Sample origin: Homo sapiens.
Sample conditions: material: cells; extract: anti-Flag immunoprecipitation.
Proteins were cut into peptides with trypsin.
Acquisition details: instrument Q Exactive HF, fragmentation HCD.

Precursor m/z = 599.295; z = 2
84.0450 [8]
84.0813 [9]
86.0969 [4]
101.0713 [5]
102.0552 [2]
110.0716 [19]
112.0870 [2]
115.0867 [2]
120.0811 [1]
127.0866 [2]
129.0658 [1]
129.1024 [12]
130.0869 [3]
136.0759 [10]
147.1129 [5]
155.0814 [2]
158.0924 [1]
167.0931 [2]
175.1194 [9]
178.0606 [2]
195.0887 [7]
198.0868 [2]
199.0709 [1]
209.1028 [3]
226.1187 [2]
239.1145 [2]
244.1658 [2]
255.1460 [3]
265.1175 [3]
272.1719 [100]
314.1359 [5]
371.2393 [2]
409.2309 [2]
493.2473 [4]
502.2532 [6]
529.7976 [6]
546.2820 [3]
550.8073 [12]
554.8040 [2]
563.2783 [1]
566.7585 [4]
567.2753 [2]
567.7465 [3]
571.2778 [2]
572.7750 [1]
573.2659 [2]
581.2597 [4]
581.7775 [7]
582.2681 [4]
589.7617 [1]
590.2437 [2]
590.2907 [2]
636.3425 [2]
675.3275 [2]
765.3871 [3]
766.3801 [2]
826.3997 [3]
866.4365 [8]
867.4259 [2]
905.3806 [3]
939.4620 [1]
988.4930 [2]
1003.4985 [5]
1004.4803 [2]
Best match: GHHTETVFNR
Confidence in the match: firm
Other candidates: nothing close
Elemental formula: C51H76N18O16 | Calculated mass: 1196.5687 Da | Share of listed intensity explained: 26% | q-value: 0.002 | Protein: Chromodomain-helicase-DNA-binding protein 8 (CHD8, Q9HCK8) | Protein's organism: Homo sapiens | Observed mass: 1196.575 Da | Order taken from the database: G1-H2, T6-N9
Peak labels:
Imm-E-H2O	84.0450
Imm-E	102.0552
Imm-H	110.0716
Imm-R-NH3	112.0870
Imm-F	120.0811
y1-NH3+	158.0924
a2+	167.0931
y1+	175.1194
b2+	195.0887
b3-H2O+	314.1359
y8-H2O++	493.2473
y8++	502.2532
precursor-H2O++	590.2907
y5+	636.3425
y6+	765.3871
y7+	866.4365
y8+	1003.4985